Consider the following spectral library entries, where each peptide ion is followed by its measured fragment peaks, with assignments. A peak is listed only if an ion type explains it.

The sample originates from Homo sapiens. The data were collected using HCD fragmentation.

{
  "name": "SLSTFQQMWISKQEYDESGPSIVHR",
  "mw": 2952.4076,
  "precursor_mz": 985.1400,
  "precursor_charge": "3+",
  "msms": [[120.081, 28.4, "Imm-F"], [136.076, 10.3, "Imm-Y"], [159.092, 14.4, "Imm-W"], [173.129, 100.0, "a2"], [175.119, 27.5, "y1"], [201.124, 51.6, "b2"], [216.135, 11.6, "int. SK"], [257.125, 15.2, "int. QQ"], [270.145, 22.4, "b3-H2O"], [276.135, 16.0, "int. FQ"], [288.156, 11.4, "b3"], [312.179, 24.5, "y2"], [318.127, 12.4, "int. MW"], [371.193, 27.1, "b4-H2O"], [404.193, 10.6, "int. FQQ"], [411.246, 24.2, "y3"], [446.185, 10.2, "int. QMW"], [464.215, 8.9, "int. STFQ"], [473.235, 8.7, "int. SKQE"], [518.259, 7.7, "b5-H2O"], [708.417, 28.9, "y6"], [765.438, 42.2, "y7"], [822.901, 8.1, "y14^2+"], [823.402, 12.4, "y14^2+ 13C"], [852.469, 53.3, "y8"], [866.421, 27.9, "y15^2+"], [922.959, 10.5, "y16^2+"], [981.510, 39.5, "y9"], [1016.002, 23.3, "y17^2+"], [1081.527, 17.9, "y18^2+"], [1082.021, 30.5, "y18^2+ 13C"], [1096.539, 42.9, "y10"], [1137.042, 11.2, "y19-NH3^2+"], [1145.553, 8.6, "y19^2+"], [1146.052, 14.6, "y19^2+ 13C"], [1201.066, 15.4, "y20-NH3^2+"], [1209.577, 11.6, "y20^2+"], [1259.603, 36.4, "y11"], [1283.105, 10.8, "y21^2+"], [1283.616, 20.9, "y21^2+ 13C"], [1333.629, 8.8, "y22^2+"], [1368.630, 7.9, "y23-NH3^2+"], [1370.627, 8.7, "y12-H2O"], [1377.156, 23.4, "y23^2+"], [1388.650, 32.9, "y12"], [1499.676, 13.3, "y13-NH3"], [1516.700, 23.3, "y13"], [1644.799, 10.2, "y14"], [1645.807, 15.4, "y14 13C"], [1731.832, 30.4, "y15"], [1844.900, 10.9, "y16"]]
}
Probability correct: 99%

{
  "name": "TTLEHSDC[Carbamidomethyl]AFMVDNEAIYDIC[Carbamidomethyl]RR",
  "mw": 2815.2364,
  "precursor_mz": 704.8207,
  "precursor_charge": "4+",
  "msms": [[102.056, 7.7, "Imm-E"], [104.054, 19.0, "Imm-M"], [110.072, 11.6, "Imm-H"], [120.082, 94.1, "Imm-F"], [133.044, 7.4, "Imm-C(cam)"], [136.076, 17.2, "Imm-Y"], [175.108, 11.6, "a2"], [175.120, 16.7, "y1"], [185.093, 6.9, "b2-H2O"], [187.144, 6.7, "int. TL-CO"], [203.103, 8.8, "b2"], [215.140, 9.6, "int. TL"], [302.673, 9.9, "y4^2+"], [499.209, 6.0, "b9-H2O^2+"], [508.214, 5.6, "b9^2+"], [533.778, 16.3, "y8^2+"], [598.299, 6.0, "y9^2+"], [604.338, 13.6, "y4"], [646.813, 6.0, "y10-NH3^2+"], [655.323, 48.6, "y10^2+"], [712.835, 67.8, "y11^2+"], [762.370, 100.0, "y12^2+"], [784.351, 7.3, "b7"], [791.341, 6.3, "y19^3+"], [791.682, 10.8, "y19^3+ 13C"], [827.891, 75.0, "y13^2+"], [865.404, 7.6, "y6-NH3"], [872.061, 7.0, "y21^3+"], [901.426, 35.2, "y14^2+"], [944.377, 8.3, "b8"], [1015.420, 32.9, "b9"], [1117.987, 6.8, "y18^2+"], [1162.480, 15.0, "b10"]]
}
Probability correct: 99%